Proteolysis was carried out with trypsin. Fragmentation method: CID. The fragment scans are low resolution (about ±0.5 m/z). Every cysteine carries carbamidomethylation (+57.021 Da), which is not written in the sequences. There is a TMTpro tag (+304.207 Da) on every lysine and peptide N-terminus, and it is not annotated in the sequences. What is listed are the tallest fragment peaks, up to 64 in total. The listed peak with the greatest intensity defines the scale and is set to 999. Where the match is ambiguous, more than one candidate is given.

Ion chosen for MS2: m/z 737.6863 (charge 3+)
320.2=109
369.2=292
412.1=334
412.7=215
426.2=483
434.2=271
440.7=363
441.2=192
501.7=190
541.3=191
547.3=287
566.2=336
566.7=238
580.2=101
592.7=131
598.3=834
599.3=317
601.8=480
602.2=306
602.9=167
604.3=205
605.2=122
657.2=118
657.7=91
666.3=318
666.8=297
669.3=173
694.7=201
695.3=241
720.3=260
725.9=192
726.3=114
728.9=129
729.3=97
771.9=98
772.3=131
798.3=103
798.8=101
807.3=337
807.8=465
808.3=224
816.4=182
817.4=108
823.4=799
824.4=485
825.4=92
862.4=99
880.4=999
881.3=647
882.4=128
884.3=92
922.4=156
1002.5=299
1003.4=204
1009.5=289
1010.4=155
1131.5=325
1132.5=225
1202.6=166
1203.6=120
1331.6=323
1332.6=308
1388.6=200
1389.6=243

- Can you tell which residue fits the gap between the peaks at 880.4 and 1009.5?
  The match is glutamate (E): gap 129.1, residue mass 129.0.

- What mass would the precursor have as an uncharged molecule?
  It comes to 2210.037 Da, via (m/z − 1.00728) × 3.

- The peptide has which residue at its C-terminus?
  Arginine (R).

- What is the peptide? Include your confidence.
  1. ELGPDGEEAEGPGAGDGPPR [confident]

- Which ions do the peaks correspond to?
  369.2 → y3
412.1 → y9++
426.2 → y4
434.2 → b1
440.7 → y10++
541.3 → y5
547.3 → b2
580.2 → y6-H2O
598.3 → y6
599.3 → y6 isotope
604.3 → b3
666.3 → b10++
669.3 → y7
695.3 → b11++
726.3 → y8
772.3 → b13++
798.3 → b14-H2O++ or b5-H2O
807.8 → b14++
816.4 → b5
817.4 → b5 isotope
823.4 → y9
824.4 → y9 isotope
862.4 → y10-H2O
880.4 → y10
881.3 → y10 isotope
884.3 → b16-H2O++
922.4 → b17++
1002.5 → b7
1003.4 → b7 isotope
1009.5 → y11
1010.4 → y11 isotope
1131.5 → b8
1132.5 → b8 isotope
1202.6 → b9
1203.6 → b9 isotope
1331.6 → b10
1332.6 → b10 isotope
1388.6 → b11

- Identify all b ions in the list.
  b1, b2, b3, b5, b7, b8, b9, b10, b11, b13, b14 and b17.